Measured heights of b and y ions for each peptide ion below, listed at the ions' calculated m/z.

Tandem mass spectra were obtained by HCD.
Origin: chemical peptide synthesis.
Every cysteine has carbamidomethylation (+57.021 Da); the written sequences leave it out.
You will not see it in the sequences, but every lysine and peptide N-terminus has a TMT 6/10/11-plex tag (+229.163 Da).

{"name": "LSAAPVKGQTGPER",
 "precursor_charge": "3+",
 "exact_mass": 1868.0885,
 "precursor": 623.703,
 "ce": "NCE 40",
 "mz_array": [175.1190, 304.1616, 343.2543, 401.2143, 430.2863, 458.2358, 501.3234, 551.3143, 559.2834, 563.3734, 572.3605, 591.8842, 649.3749, 655.9135, 684.8935, 687.3420, 706.4373, 720.4120, 734.9481, 744.3635, 763.9280, 768.4817, 847.9957, 1101.6213, 1200.6898, 1297.7426, 1368.7797, 1439.8168, 1526.8489],
 "intensity_array": [9501, 200, 5800, 1100, 4299, 2300, 6899, 1000, 1500, 3300, 9999, 1500, 6899, 3000, 2800, 600, 1700, 1500, 2500, 3999, 6098, 1300, 2800, 1200, 600, 4399, 1100, 300, 500],
 "label": ["y1", "y2", "b1", "y3", "b2", "y4", "b3", "y8 2+", "y5", "b7 2+", "b4", "b8 2+", "y10 2+", "b9 2+", "y11 2+", "y6", "b10 2+", "y12 2+", "b11 2+", "y7", "y13 2+", "b6", "b13 2+", "y8", "y9", "y10", "y11", "y12", "y13"]}

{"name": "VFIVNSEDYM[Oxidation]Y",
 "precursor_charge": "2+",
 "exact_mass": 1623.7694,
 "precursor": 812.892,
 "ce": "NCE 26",
 "mz_array": [182.0812, 329.1166, 329.2386, 476.3070, 492.1799, 589.3911, 688.4595, 802.5024, 889.5345, 1018.5771, 1133.6040, 1296.6674],
 "intensity_array": [200, 3300, 300, 700, 900, 2099, 3899, 2800, 1300, 2300, 9999, 4299],
 "label": ["y1", "y2", "b1", "b2", "y3", "b3", "b4", "b5", "b6", "b7", "b8", "b9"]}

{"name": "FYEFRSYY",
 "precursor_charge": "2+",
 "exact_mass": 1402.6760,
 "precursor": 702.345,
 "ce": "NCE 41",
 "mz_array": [182.0812, 345.1445, 377.2386, 486.7607, 530.2767, 540.3019, 588.2776, 669.3445, 735.3461, 816.4130, 864.3887, 1027.4520],
 "intensity_array": [1400, 600, 4399, 1200, 400, 4799, 400, 9999, 4099, 2400, 1600, 1600],
 "label": ["y1", "y2", "b1", "b5 2+", "b6 2+", "b2", "y4", "b3", "y5", "b4", "y6", "y7"]}

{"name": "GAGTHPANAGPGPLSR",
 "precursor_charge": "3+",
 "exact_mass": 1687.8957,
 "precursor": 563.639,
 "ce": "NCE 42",
 "mz_array": [175.1190, 236.6475, 262.1510, 287.1917, 313.6847, 327.1821, 358.2288, 375.2350, 375.7084, 411.2270, 415.2502, 468.2485, 503.7670, 516.2979, 518.7803, 529.3093, 532.2778, 626.3621, 653.3568, 683.3835, 754.4206, 868.4636, 939.5007, 1036.5535],
 "intensity_array": [1400, 200, 500, 400, 1300, 4399, 1100, 100, 600, 1200, 2600, 1200, 600, 9999, 200, 900, 700, 3999, 4399, 3601, 2099, 3000, 1999, 1600],
 "label": ["y1", "y4 2+", "y2", "b1", "y6 2+", "b5 2+", "b2", "y3", "b6 2+", "b7 2+", "b3", "b8 2+", "b9 2+", "b4", "y11 2+", "y5", "b10 2+", "y6", "b5", "y7", "y8", "y9", "y10", "y11"]}

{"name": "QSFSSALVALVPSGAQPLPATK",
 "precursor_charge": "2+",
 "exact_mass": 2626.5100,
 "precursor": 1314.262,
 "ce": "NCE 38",
 "mz_array": [358.2288, 376.2757, 445.2608, 477.3234, 548.3605, 592.3292, 645.4133, 679.3613, 758.4974, 766.3933, 837.4304, 855.5501, 950.5145, 983.6087, 1049.5829, 1054.6458, 1111.6672, 1120.6200, 1198.6993, 1233.7041, 1295.7521, 1332.7725, 1394.8204, 1578.9417],
 "intensity_array": [1300, 1800, 1000, 1500, 200, 1100, 9999, 1100, 300, 1600, 3899, 4399, 4799, 200, 3798, 100, 400, 4099, 200, 2600, 2199, 1200, 200, 200],
 "label": ["b1", "y1", "b2", "y2", "y3", "b3", "y4", "b4", "y5", "b5", "b6", "y6", "b7", "y7", "b8", "y8", "y9", "b9", "y10", "b10", "y11", "b11", "y12", "y14"]}

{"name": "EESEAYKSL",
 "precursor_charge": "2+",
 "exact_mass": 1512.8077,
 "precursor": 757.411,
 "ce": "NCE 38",
 "mz_array": [219.1339, 359.2128, 488.2554, 575.2874, 576.3918, 648.3478, 691.8638, 704.3300, 739.4551, 775.3671, 810.4922, 938.4305, 1026.5669, 1155.6095],
 "intensity_array": [200, 9999, 8398, 3501, 6098, 7797, 3701, 9901, 4699, 9599, 5000, 5097, 3200, 2600],
 "label": ["y2", "b1", "b2", "b3", "y3", "b7 2+", "b8 2+", "b4", "y4", "b5", "y5", "b6", "y7", "y8"]}

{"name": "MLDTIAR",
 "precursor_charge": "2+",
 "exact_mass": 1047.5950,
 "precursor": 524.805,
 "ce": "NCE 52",
 "mz_array": [175.1190, 246.1561, 359.2401, 361.2107, 460.2878, 474.2948, 575.3148, 589.3217, 688.3988, 690.3694],
 "intensity_array": [9999, 1500, 700, 5000, 3501, 2099, 400, 9398, 200, 1300],
 "label": ["y1", "y2", "y3", "b1", "y4", "b2", "y5", "b3", "y6", "b4"]}

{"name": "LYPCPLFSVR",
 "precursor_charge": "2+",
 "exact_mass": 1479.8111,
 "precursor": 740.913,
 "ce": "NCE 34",
 "mz_array": [175.1190, 343.2543, 506.3176, 569.7893, 718.4246, 763.4010, 878.4553, 973.5378, 975.5081, 1120.6062, 1138.5714, 1207.6383, 1306.7067],
 "intensity_array": [2600, 7900, 6201, 300, 1700, 2600, 500, 1200, 9999, 1100, 7001, 900, 400],
 "label": ["y1", "b1", "b2", "y9 2+", "y6", "b4", "y7", "b6", "y8", "b7", "y9", "b8", "b9"]}

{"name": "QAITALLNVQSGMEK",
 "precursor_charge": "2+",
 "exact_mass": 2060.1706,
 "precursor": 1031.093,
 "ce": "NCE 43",
 "mz_array": [358.2288, 376.2757, 429.2659, 505.3183, 542.3500, 636.3588, 643.3976, 693.3802, 714.4348, 780.4123, 827.5188, 908.4709, 940.6029, 1007.5393, 1054.6458, 1121.5823, 1153.7142, 1234.6663],
 "intensity_array": [9901, 4599, 9999, 1500, 4599, 700, 4299, 1200, 3999, 1400, 2099, 600, 600, 300, 600, 300, 100, 100],
 "label": ["b1", "y1", "b2", "y2", "b3", "y3", "b4", "y4", "b5", "y5", "b6", "y6", "b7", "y7", "b8", "y8", "b9", "y9"]}